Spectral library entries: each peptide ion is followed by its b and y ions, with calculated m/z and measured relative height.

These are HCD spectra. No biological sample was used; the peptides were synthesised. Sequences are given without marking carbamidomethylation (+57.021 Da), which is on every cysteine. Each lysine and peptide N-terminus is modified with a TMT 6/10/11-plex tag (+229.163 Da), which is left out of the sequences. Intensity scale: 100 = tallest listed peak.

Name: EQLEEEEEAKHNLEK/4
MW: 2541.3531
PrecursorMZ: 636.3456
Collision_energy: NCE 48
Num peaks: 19
359.2128 52 b1
376.2757 38 y1
435.2558 2 y5 2+
487.2714 100 b2
505.3183 28 y2
600.3555 43 b3
613.8847 2 y6 2+
618.4024 18 y3
649.4033 3 y7 2+
713.9246 2 y8 2+
729.3980 38 b4
732.4453 13 y4
837.4354 2 b10 2+
858.4406 18 b5
869.5042 5 y5
987.4832 8 b6
1116.5258 3 b7
1245.5684 1 b8
1316.6055 1 b9

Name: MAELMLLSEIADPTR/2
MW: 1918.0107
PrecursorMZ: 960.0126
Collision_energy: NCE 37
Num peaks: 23
175.1190 13 y1
361.2107 13 b1
373.2194 100 y3
432.2478 9 b2
488.2463 1 y4
559.2834 2 y5
561.2904 22 b3
672.3675 4 y6
674.3745 19 b4
805.4150 25 b5
888.4421 5 y8
918.4990 20 b6
1001.5262 5 y9
1031.5831 10 b7
1114.6102 5 y10
1118.6151 4 b8
1245.6508 5 y11
1247.6577 4 b9
1358.7349 5 y12
1360.7418 2 b10
1487.7775 3 y13
1546.8058 7 b12
1558.8146 5 y14

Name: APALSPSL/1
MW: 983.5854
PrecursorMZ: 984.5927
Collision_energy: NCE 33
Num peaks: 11
219.1339 3 y2
301.2073 86 b1
316.1867 35 y3
398.2601 9 b2
403.2187 17 y4
469.2972 56 b3
516.3028 1 y5
582.3813 88 b4
669.4133 100 b5
684.3926 39 y7
853.4981 6 b7

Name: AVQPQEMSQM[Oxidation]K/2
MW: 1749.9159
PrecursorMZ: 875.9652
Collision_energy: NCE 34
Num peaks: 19
301.2073 41 b1
376.2757 16 y1
400.2757 64 b2
523.3112 5 y2
528.3343 100 b3
612.3017 5 y8 2+
625.3871 1 b4
651.3697 3 y3
738.4017 6 y4
753.4457 7 b5
869.4422 6 y5
882.4882 11 b6
998.4848 3 y6
1013.5287 6 b7
1100.5608 3 b8
1223.5962 20 y8
1228.6194 4 b9
1351.6548 3 y9
1450.7231 2 y10

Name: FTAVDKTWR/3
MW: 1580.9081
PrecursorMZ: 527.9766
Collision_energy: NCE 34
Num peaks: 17
175.1190 40 y1
361.1983 5 y2
377.2386 10 b1
410.2556 100 y4 2+
462.2459 3 y3
467.7690 5 y5 2+
478.2863 7 b2
517.3032 3 y6 2+
549.3234 19 b3
552.8218 7 y7 2+
560.8420 26 b6 2+
603.3456 19 y8 2+
611.3658 41 b7 2+
648.3918 5 b4
704.4055 23 b8 2+
763.4188 27 b5
819.5038 1 y4

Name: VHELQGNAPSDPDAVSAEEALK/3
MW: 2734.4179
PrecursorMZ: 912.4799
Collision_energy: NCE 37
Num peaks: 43
233.6524 3 b2 2+
298.1737 19 b3 2+
329.2386 36 b1
354.7157 13 b4 2+
376.2757 100 y1
409.7447 4 y5 2+
418.7450 33 b5 2+
447.2558 30 b6 2+
466.2975 39 b2
489.3598 62 y2
504.2772 59 b7 2+
539.7958 69 b8 2+
560.3969 66 y3
588.3221 4 b9 2+
595.3401 74 b3
631.8382 3 b10 2+
679.8719 1 y11 2+
689.3516 10 b11 2+
689.4395 43 y4
708.4242 56 b4
737.3854 4 y12 2+
737.8781 3 b12 2+
795.3915 12 b13 2+
818.4821 43 y5
829.4277 1 y14 2+
830.9100 5 b14 2+
836.4828 42 b5
889.5192 35 y6
893.5042 16 b6
976.5513 87 y7
1007.5472 68 b7
1075.6196 19 y8
1078.5842 68 b8
1146.6567 11 y9
1175.6371 1 b9
1261.6837 5 y10
1262.6691 5 b10
1358.7365 18 y11
1377.6960 22 b11
1473.7634 1 y12
1560.7954 1 y13
1589.7758 2 b13
1657.8483 3 y14